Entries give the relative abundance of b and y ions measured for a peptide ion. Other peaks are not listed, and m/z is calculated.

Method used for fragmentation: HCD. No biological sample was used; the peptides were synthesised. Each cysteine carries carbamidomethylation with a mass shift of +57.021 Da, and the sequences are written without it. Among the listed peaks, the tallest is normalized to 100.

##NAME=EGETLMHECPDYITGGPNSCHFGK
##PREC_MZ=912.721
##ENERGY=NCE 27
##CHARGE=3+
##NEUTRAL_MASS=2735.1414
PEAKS
• 147.113;3 <y1>
• 204.134;15 <y2>
• 316.114;3 <b3>
• 351.203;15 <y3>
• 473.714;26 <y8 2+>
• 488.262;10 <y4>
• 502.224;27 <y9 2+>
• 530.246;3 <b5>
• 530.735;31 <y10 2+>
• 581.259;59 <y11 2+>
• 637.801;16 <y12 2+>
• 648.292;6 <y5>
• 650.253;38 <b11 2+>
• 661.286;3 <b6>
• 719.333;10 <y13 2+>
• 731.784;45 <b12 2+>
• 735.324;8 <y6>
• 788.326;8 <b13 2+>
• 798.345;6 <b7>
• 825.372;14 <y15 2+>
• 838.850;13 <b14 2+>
• 849.367;5 <y7>
• 895.872;4 <b16 2+>
• 905.388;6 <y16 2+>
• 927.388;7 <b8>
• 946.420;34 <y8>
• 969.909;5 <y17 2+>
• 1003.441;30 <y9>
• 1038.439;22 <y18 2+>
• 1060.463;72 <y10>
• 1087.418;20 <b9>
• 1103.959;16 <y19 2+>
• 1160.501;6 <y20 2+>
• 1161.511;100 <y11>
• 1184.471;5 <b10>
• 1193.480;7 <b21 2+>
• 1211.025;4 <y21 2+>
• 1267.015;7 <b22 2+>
• 1274.595;17 <y12>
• 1299.498;24 <b11>
• 1437.658;3 <y13>
• 1462.561;33 <b12>
• 1575.645;14 <b13>
• 1676.693;3 <b14>
• 1790.736;5 <b16>

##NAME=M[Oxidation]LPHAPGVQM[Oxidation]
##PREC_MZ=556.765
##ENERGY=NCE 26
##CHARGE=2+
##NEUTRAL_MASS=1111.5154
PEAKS
• 166.053;88 <y1>
• 261.127;16 <b2>
• 294.112;31 <y2>
• 360.679;2 <b7 2+>
• 393.180;2 <y3>
• 410.213;6 <b8 2+>
• 426.705;3 <y8 2+>
• 450.202;1 <y4>
• 474.242;16 <b9 2+>
• 483.247;5 <y9 2+>
• 495.238;7 <b4>
• 547.254;32 <y5>
• 566.276;41 <b5>
• 618.292;6 <y6>
• 663.328;2 <b6>
• 720.350;10 <b7>
• 819.418;100 <b8>
• 852.403;44 <y8>
• 947.477;77 <b9>
• 965.487;3 <y9>

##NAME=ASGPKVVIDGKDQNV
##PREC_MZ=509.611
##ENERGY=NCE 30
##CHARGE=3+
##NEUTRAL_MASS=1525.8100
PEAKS
• 118.086;10 <y1>
• 159.076;8 <b2>
• 232.129;3 <y2>
• 320.195;2 <b7 2+>
• 441.246;5 <b5>
• 475.215;1 <y4>
• 540.314;35 <b6>
• 584.322;5 <b12 2+>
• 603.310;3 <y5>
• 639.382;100 <b7>
• 648.351;12 <b13 2+>
• 660.331;16 <y6>
• 684.878;5 <y13 2+>
• 705.373;13 <b14 2+>
• 728.394;5 <y14 2+>
• 752.466;11 <b8>
• 775.358;37 <y7>
• 867.493;6 <b9>
• 888.442;6 <y8>
• 924.515;3 <b10>
• 987.511;1 <y9>

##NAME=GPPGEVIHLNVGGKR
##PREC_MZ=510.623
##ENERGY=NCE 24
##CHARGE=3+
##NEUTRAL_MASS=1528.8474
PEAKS
• 155.081;17 <b2>
• 546.835;1 <y10 2+>
• 611.357;1 <y11 2+>
• 639.867;8 <y12 2+>
• 688.394;100 <y13 2+>
• 880.511;1 <y8>

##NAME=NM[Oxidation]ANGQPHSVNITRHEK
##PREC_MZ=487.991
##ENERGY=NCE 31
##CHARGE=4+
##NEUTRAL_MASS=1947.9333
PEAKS
• 147.113;7 <y1>
• 262.086;18 <b2>
• 276.155;3 <y2>
• 333.123;3 <b3>
• 407.555;2 <y10 3+>
• 413.214;3 <y3>
• 439.906;17 <y11 3+>
• 498.783;3 <y8 2+>
• 501.599;6 <y13 3+>
• 539.613;20 <y14 3+>
• 542.299;21 <y9 2+>
• 563.292;6 <y15 3+>
• 610.828;16 <y10 2+>
• 659.355;100 <y11 2+>
• 670.363;8 <y5>
• 723.384;1 <y12 2+>
• 751.895;15 <y13 2+>
• 783.447;1 <y6>
• 808.916;7 <y14 2+>
• 897.490;6 <y7>
• 996.559;4 <y8>
• 1083.591;8 <y9>

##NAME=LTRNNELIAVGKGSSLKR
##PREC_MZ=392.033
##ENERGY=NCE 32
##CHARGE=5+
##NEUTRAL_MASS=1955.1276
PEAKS
• 175.119;26 <y1>
• 186.124;30 <b3 2+>
• 215.139;4 <b2>
• 252.169;1 <y4 2+>
• 300.167;1 <b5 2+>
• 303.214;6 <y2>
• 311.194;5 <y9 3+>
• 324.195;8 <y6 2+>
• 334.873;8 <y10 3+>
• 364.688;6 <b6 2+>
• 371.240;2 <b3>
• 372.568;4 <y11 3+>
• 388.243;19 <y7 2+>
• 416.298;4 <y3>
• 416.754;82 <y8 2+>
• 421.230;1 <b7 2+>
• 466.288;58 <y9 2+>
• 485.283;7 <b4>
• 501.806;100 <y10 2+>
• 503.330;10 <y4>
• 558.348;28 <y11 2+>
• 590.362;11 <y5>
• 599.326;11 <b5>
• 614.890;3 <y12 2+>
• 647.383;85 <y6>
• 728.369;35 <b6>
• 775.478;6 <y7>
• 832.500;40 <y8>
• 841.453;9 <b7>
• 931.568;6 <y9>
• 1002.605;2 <y10>

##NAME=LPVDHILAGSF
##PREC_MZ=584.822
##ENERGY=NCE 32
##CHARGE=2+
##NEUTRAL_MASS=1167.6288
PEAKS
• 166.086;100 <y1>
• 211.144;8 <b2>
• 253.118;47 <y2>
• 281.653;3 <b5 2+>
• 310.140;9 <y3>
• 338.195;14 <b6 2+>
• 381.177;6 <y4>
• 394.737;7 <b7 2+>
• 425.239;3 <b4>
• 430.255;4 <b8 2+>
• 458.766;3 <b9 2+>
• 494.261;4 <y5>
• 502.282;2 <b10 2+>
• 528.280;8 <y10 2+>
• 562.298;59 <b5>
• 675.382;69 <b6>
• 744.404;3 <y7>
• 788.466;27 <b7>
• 859.504;19 <b8>
• 916.525;18 <b9>
• 958.499;7 <y9>
• 1003.557;12 <b10>
• 1055.552;11 <y10>

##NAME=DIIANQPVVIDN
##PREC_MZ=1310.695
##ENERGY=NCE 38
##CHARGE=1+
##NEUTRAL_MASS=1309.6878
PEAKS
• 133.061;5 <y1>
• 229.118;100 <b2>
• 248.088;17 <y2>
• 342.202;68 <b3>
• 361.172;5 <y3>
• 413.239;25 <b4>
• 460.240;3 <y4>
• 527.282;9 <b5>
• 655.341;13 <b6>
• 656.361;5 <y6>
• 752.394;1 <b7>

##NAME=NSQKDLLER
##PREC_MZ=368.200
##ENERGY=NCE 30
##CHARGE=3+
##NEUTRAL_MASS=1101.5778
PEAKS
• 175.119;58 <y1>
• 202.082;4 <b2>
• 209.126;6 <y3 2+>
• 287.135;9 <b5 2+>
• 304.162;100 <y2>
• 330.141;2 <b3>
• 387.229;11 <y6 2+>
• 400.219;4 <b7 2+>
• 417.246;80 <y3>
• 458.236;2 <b4>
• 494.775;10 <y8 2+>
• 530.330;33 <y4>
• 573.263;10 <b5>
• 645.357;40 <y5>
• 686.347;3 <b6>
• 773.452;14 <y6>

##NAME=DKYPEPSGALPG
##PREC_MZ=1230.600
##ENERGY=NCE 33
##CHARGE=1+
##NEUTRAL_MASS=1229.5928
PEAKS
• 173.092;17 <y2>
• 244.129;24 <b2>
• 286.176;12 <y3>
• 407.193;49 <b3>
• 504.245;13 <b4>
• 598.320;84 <y7>
• 633.288;43 <b5>
• 727.362;4 <y8>
• 730.341;8 <b6>
• 817.373;11 <b7>
• 824.415;80 <y9>
• 874.394;9 <b8>
• 945.431;51 <b9>
• 987.478;24 <y10>
• 1058.515;100 <b10>

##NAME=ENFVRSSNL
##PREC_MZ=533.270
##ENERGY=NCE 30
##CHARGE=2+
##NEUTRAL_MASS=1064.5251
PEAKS
• 132.102;33 <y1>
• 244.093;42 <b2>
• 246.145;14 <y2>
• 391.161;12 <b3>
• 411.727;3 <y7 2+>
• 576.310;75 <y5>
• 646.331;9 <b5>
• 675.378;77 <y6>
• 733.363;4 <b6>
• 820.395;16 <b7>
• 822.447;100 <y7>
• 934.438;23 <b8>